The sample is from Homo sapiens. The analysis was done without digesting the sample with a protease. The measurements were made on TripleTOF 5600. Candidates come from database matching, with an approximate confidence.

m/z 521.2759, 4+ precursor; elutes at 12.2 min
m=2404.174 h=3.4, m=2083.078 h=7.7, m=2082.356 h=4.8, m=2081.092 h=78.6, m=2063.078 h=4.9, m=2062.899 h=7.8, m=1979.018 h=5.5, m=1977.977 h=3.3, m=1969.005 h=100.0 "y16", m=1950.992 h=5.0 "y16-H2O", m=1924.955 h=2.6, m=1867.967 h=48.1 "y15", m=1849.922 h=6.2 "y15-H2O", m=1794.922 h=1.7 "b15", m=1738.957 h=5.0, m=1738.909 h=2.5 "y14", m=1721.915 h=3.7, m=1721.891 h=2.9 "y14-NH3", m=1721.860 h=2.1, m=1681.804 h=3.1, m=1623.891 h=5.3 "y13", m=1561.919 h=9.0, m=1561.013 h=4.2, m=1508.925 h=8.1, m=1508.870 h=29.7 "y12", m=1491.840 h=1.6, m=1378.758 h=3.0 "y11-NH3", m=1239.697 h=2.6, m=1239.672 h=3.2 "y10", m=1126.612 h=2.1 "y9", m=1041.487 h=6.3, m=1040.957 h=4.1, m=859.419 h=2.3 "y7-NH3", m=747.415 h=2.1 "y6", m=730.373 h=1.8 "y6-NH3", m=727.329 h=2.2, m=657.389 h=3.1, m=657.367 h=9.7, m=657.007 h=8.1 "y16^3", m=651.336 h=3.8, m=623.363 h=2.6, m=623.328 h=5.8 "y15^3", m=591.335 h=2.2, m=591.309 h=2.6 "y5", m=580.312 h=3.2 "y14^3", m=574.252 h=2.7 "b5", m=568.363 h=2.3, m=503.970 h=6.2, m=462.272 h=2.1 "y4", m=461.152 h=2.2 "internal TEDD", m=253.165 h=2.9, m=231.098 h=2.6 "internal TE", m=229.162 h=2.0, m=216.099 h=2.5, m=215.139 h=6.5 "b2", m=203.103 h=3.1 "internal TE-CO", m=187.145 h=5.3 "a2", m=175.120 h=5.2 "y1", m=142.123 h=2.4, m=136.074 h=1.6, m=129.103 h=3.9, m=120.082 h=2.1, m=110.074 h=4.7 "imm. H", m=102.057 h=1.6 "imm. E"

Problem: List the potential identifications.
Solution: ITEDDLRLIHERESSIR
Confidence: very high
Close rivals: nothing close

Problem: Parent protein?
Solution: Syntaxin-7 (STX7, O15400), residues 160 to 176.

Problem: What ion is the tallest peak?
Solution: Peak at m/z 1969.005, assigned y16: the last 16 residues (TEDDLRLIHERESSIR), charge 1+.

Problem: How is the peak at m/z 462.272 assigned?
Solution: The peak at m/z 462.272 is the ion y4, which here means the last 4 residues (SSIR), charge 1+.